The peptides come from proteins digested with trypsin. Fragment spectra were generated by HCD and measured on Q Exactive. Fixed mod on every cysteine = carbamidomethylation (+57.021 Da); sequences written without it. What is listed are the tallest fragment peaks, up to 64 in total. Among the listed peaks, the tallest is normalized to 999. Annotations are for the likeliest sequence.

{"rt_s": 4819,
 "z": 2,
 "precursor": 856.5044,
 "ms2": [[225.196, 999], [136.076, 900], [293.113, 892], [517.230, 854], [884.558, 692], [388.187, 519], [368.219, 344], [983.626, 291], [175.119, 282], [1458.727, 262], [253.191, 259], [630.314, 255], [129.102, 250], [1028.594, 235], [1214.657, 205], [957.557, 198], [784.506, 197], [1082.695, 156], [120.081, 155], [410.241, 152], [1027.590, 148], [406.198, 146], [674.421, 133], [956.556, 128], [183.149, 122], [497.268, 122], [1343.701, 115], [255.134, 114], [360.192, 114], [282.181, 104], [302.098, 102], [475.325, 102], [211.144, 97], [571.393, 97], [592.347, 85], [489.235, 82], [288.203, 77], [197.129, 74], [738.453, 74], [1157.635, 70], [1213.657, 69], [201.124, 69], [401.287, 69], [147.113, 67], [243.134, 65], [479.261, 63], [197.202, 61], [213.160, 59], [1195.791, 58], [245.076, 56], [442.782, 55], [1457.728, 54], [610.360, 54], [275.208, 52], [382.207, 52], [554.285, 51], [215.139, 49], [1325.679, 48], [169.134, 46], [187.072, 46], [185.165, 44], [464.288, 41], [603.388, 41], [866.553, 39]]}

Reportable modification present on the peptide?
Yes. Modification list: cyclisation to pyroglutamate on the N-terminus.

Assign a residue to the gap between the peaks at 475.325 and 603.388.
That is a gap of 128.063, so it matches glutamine (Q) (residue mass 128.059).

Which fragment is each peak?
147.113 y1 +K | 275.208 y2 +K | 475.325 y4 +SL | 603.388 y5 +Q | 674.421 y6 +A | 884.558 y8 +PI | 442.782 y8^2 | 983.626 y9 +V | 1082.695 y10 +V | 388.187 b3 +(-17.03)-QIY | 517.230 b4 +E | 630.314 b5 +L | 129.102 y1-H2O | 866.553 y8-H2O | 197.129 a2 | 360.192 a3 | 489.235 a4 | 282.181 int PIA | 406.198 int IYE | 410.241 int PIAQ | 610.360 int PIAQSL | 136.076 Y immonium

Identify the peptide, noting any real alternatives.
(-17.03)-QIYELVVPIAQSLKK (confident)